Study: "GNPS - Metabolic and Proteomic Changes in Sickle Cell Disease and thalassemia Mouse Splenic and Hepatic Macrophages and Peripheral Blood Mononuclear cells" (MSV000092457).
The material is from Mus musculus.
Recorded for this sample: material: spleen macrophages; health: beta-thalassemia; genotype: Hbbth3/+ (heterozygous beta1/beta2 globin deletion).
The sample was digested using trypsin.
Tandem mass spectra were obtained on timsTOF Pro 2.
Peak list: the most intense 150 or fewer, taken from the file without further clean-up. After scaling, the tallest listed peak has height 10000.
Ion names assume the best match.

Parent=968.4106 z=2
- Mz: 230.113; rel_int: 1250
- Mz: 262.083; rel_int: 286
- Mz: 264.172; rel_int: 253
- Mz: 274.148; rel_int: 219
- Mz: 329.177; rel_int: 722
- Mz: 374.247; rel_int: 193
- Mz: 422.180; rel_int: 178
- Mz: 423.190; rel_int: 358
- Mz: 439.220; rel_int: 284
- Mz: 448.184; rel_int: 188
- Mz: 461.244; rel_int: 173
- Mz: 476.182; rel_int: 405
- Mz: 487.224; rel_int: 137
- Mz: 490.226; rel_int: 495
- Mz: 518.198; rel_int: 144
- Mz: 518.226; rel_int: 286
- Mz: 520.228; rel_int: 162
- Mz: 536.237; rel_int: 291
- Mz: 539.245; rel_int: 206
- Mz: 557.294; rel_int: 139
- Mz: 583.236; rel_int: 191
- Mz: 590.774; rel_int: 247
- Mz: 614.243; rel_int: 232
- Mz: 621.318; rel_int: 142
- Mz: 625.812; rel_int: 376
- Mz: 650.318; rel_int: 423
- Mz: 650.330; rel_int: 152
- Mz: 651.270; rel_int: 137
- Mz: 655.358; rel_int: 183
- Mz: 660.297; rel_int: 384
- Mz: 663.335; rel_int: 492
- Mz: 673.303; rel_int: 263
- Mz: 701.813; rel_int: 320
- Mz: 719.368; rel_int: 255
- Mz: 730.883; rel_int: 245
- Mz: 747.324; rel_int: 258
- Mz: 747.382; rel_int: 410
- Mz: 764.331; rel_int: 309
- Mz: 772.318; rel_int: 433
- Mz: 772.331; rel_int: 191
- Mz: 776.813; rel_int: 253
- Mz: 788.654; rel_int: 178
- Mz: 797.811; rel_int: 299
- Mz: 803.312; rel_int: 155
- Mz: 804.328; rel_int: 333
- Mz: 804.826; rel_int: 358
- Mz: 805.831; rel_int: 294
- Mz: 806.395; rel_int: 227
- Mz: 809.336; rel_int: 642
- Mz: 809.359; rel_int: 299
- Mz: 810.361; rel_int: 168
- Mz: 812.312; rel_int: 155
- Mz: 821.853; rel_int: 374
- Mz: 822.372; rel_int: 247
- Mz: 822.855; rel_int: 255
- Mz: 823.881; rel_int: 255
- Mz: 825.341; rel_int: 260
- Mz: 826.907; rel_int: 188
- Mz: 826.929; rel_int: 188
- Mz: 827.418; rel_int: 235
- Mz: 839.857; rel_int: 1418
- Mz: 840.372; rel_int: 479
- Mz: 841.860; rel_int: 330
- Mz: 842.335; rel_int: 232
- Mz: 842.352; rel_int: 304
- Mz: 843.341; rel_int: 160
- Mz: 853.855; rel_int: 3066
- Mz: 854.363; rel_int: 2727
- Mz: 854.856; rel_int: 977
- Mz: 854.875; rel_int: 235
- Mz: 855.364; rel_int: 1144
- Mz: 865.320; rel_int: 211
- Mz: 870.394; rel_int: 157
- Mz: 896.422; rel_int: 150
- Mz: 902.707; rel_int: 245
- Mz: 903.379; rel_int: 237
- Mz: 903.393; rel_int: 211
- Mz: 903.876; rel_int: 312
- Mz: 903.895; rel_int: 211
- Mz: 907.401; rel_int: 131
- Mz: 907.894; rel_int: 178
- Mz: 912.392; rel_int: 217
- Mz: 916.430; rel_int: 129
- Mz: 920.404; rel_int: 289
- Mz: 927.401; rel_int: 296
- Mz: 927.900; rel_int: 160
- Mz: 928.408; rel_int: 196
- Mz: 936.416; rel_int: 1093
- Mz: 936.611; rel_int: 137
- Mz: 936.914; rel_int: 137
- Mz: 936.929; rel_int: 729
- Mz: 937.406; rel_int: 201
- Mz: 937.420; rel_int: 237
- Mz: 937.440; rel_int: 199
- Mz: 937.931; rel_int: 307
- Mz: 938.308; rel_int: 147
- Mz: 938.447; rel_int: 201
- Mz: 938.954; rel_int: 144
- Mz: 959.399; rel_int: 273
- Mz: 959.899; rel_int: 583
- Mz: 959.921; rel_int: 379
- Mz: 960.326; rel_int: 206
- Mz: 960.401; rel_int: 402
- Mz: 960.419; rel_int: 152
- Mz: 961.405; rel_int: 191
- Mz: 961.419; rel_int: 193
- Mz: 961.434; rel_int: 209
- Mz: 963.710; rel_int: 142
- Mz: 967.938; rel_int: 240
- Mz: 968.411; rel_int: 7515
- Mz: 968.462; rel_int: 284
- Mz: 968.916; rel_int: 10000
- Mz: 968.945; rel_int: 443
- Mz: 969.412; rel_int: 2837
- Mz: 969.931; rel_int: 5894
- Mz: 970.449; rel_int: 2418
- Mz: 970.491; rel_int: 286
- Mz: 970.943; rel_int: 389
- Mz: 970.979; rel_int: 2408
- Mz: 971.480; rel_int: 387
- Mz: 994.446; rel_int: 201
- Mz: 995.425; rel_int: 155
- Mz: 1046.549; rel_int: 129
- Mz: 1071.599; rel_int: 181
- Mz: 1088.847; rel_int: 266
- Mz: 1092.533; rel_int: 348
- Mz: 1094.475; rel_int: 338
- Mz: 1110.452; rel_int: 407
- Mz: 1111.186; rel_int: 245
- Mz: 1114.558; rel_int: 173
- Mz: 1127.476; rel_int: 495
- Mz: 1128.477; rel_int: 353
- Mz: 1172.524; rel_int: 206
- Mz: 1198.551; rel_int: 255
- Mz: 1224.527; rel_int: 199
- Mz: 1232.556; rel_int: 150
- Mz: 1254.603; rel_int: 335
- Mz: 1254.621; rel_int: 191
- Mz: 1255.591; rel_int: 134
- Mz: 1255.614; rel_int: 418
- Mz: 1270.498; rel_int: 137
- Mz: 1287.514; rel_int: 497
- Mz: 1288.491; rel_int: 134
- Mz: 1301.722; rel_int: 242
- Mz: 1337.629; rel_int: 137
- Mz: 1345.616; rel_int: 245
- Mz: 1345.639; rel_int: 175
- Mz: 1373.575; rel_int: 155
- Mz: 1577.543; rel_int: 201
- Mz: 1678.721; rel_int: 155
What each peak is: 230.113 is y2 | 264.172 is a2 | 329.177 is y3 | 476.182 is int. NM[+15.9949]DV | 518.226 is b4-H2O | 536.237 is b4 | 673.303 is b11^2 | 804.328 is b13^2 | 804.826 is b13^2 M+1 | 809.359 is b6 | 810.361 is b6 M+1 | 842.352 is y7 | 853.855 is b14^2 | 854.363 is b14^2 M+1 | 936.416 is precursor-CH4SO^2 | 936.914 is precursor-CH4SO^2 M+1 | 937.420 is precursor-CH4SO^2 M+2 | 959.399 is precursor-H2O^2 | 959.899 is precursor-NH3^2 | 960.401 is precursor-NH3^2 M+1 | 968.411 is precursor^2 | 968.916 is precursor^2 M+1 | 969.412 is precursor^2 M+2 | 1094.475 is b9 | 1110.452 is y10-NH3 | 1127.476 is y10 | 1128.477 is y10 M+1 | 1270.498 is y11-NH3 | 1287.514 is y11
Possible peptides:
1) KYEDIC[+57.0215]PSTHNM[+15.9949]DVPN, probability 65%
2) none of these, probability 35%
Measured neutral mass: 1934.807 Da